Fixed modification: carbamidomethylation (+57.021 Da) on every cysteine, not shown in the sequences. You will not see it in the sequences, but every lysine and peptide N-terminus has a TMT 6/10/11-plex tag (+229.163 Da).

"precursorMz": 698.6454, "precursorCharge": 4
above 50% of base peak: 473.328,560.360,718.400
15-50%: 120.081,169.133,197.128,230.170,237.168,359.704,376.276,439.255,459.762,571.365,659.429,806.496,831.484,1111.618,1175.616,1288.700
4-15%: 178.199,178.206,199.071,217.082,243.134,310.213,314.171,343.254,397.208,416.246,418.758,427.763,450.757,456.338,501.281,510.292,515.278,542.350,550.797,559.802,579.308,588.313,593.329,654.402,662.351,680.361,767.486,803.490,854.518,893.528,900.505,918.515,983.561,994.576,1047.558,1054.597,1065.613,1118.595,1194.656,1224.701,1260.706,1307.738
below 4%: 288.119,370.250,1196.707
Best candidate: LIDM[Oxidation]LSEAGLPVIEATSFVSPK
Confidence: almost certain
Alternatives: none
Error: +1.1 ppm; Intensity explained: 85%; Backbone bonds with an ion: 20 of 21; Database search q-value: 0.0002; Protein match: Hydroxymethylglutaryl-CoA lyase, mitochondrial (Hmgcl, P38060); Protein positions: 59-80; Protein's organism: Mus musculus; Precursor neutral mass: 2790.552 Da
Fragment assignments:
- y2, 473.328
- b4, 718.400
- y3, 560.360
- b3, 571.365
- b9, 1175.616
- y1, 376.276
- b5, 831.484
- y4, 659.429
- internal PV, 197.128
- b10, 1288.700
- internal PV-CO, 169.133
- F immonium, 120.081
- b9-CH4SO, 1111.618
- internal PVIE, 439.255
- y5, 806.496
- y2^2, 237.168
- intact tag, 230.170
- y6, 893.528
- y7, 994.576
- internal LPV, 310.213
- b6, 918.515
- b7, 1047.558
- b2, 456.338
- b8, 1118.595
- b4-CH4SO, 654.402
- b6-H2O, 900.505
- b5-CH4SO, 767.486
- y8, 1065.613
- b1, 343.254
- internal SE-H2O, 199.071
- internal PVIEA, 510.292
- a5, 803.490
- y3-H2O, 542.350
- b7-CH4SO, 983.561
- y9, 1194.656
- b10-CH4SO, 1224.701
- b8-CH4SO, 1054.597
- a10, 1260.706
- internal IE, 243.134
- internal SE, 217.082
- y10, 1307.738
- b6-CH4SO, 854.518
- internal IEA, 314.171
- internal SEA, 288.119

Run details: The sample material stems from Mus musculus. Sample conditions: run type: fraction series; material: liver; genotype: Hlcs floxed; time: 24 h fasted; tmt mix: eGFP-injected control and iCre-injected Hlcs liver knockout; fraction: 11. The sample was digested using trypsin. MS2 spectra: HCD, acquired on Orbitrap Fusion Lumos.